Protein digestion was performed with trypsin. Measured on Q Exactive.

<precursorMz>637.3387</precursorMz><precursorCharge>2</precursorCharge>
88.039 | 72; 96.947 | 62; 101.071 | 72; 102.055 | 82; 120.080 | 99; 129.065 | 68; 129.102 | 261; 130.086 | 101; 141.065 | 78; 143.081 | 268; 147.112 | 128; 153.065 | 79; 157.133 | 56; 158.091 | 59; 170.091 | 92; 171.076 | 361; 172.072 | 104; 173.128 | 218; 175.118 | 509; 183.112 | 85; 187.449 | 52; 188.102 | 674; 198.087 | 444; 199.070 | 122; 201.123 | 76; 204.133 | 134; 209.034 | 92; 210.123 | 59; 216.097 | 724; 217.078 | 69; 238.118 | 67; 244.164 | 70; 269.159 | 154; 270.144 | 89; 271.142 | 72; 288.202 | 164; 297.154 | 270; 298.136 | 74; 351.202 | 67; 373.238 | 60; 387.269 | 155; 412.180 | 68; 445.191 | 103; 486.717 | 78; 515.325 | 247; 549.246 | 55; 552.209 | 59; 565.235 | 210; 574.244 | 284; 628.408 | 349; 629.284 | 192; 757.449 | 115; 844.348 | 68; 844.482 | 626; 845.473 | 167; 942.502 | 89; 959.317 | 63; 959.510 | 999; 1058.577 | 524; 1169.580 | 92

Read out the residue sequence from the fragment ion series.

A neutral mass of 1272.663 Da follows from the precursor at m/z 637.3387 with charge 2+.

y series, read from the C-terminus, starting from water plus a proton (19.018):
y1 175.118: +156.100 = R
y2 288.202: +113.084 = L/I
y3 387.269: +99.067 = V
y4 515.325: +128.056 = Q
y5 628.408: +113.083 = L/I
y6 757.449: +129.041 = E
y7 844.482: +87.033 = S
y8 959.510: +115.028 = D
y9 1058.577: +99.067 = V
Subtracting the last y ion from MH+: 215.09 = tentatively N + T, or Q + S, order unknown

Combined: (215.09 Da)VDSELQVLR. These steps give only the mass of each gap. Any L could be I.

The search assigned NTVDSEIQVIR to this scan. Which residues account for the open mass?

215.09 = NT (calculated 215.091)
Whole peptide: calculated 1272.667 Da, measured 1272.663.

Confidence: 0.99
Fragment annotation:
88.039,Imm-D
101.071,Imm-Q
102.055,Imm-E
158.091,y1-NH3
173.128,internal TV-CO
175.118,y1
183.112,internal TV-H2O
188.102,a2
198.087,b2-H2O
199.070,b2-NH3
201.123,internal TV
216.097,b2
217.078,internal SE
288.202,y2
297.154,b3-H2O
298.136,b3-NH3
387.269,y3
412.180,b4-H2O
445.191,internal DSEI
515.325,y4
628.408,y5
757.449,y6
844.482,y7
959.510,y8
1058.577,y9